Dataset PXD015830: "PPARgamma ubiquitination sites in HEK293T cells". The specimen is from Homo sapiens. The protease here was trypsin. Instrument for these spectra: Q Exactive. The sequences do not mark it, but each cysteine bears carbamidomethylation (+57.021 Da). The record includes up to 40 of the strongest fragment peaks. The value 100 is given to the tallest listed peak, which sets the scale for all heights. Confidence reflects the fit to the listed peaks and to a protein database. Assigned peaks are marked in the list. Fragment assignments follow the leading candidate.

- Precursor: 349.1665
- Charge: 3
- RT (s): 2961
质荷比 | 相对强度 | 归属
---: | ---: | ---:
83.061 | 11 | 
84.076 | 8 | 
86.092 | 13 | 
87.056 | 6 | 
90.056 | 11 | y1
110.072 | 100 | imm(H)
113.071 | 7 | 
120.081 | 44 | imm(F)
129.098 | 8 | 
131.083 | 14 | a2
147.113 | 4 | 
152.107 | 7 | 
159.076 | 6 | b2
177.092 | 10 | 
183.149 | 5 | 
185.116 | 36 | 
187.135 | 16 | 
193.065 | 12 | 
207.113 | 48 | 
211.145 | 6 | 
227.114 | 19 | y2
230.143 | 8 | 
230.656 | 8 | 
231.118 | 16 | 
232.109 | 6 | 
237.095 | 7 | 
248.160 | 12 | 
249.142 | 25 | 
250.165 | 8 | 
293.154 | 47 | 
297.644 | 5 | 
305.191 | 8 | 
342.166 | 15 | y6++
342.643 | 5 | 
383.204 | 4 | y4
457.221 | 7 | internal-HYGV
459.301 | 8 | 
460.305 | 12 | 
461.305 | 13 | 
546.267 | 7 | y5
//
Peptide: ASGFHYGVHA
Est. probability: 0.90
Explained intensity: 37%; Precursor neutral mass: 1044.478 Da; Specificity: one end was not made by the enzyme; Order not shown by the fragments: A1-S2, G3-F4, G7-V8